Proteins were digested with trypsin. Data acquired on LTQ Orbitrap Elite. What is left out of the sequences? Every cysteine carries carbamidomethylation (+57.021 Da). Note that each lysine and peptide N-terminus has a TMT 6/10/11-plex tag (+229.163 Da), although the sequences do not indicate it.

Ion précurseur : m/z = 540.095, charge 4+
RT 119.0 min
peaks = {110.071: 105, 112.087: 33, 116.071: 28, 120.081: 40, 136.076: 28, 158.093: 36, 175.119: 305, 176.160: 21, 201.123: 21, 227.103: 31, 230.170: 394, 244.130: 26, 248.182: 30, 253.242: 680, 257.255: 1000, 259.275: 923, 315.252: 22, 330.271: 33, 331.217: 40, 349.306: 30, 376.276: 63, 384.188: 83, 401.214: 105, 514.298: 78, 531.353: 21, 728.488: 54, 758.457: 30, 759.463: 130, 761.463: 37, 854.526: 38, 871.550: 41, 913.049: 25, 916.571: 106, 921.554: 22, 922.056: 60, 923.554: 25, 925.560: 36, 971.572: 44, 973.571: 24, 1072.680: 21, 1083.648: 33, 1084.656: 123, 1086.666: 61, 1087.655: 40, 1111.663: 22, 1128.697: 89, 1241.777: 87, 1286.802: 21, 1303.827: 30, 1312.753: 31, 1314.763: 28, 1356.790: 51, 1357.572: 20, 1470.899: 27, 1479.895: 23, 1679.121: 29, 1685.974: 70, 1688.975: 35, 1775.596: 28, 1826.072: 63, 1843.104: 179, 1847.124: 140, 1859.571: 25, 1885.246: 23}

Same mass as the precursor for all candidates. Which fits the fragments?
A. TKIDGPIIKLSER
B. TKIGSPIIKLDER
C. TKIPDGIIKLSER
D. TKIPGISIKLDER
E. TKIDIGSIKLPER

E

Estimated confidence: firm, 99%
Peak assignments: 112.09 = immonium R-NH3, 158.09 = y1-NH3, 175.12 = y1, 230.17 = whole tag, 331.22 = b1, 384.19 = y3-NH3, 401.21 = y3, 514.30 = y4, 854.53 = y5-NH3, 871.55 = y5, 916.57 = b4, 1111.66 = y8-NH3, 1128.70 = y8, 1241.78 = y9, 1286.80 = b8, 1356.79 = y10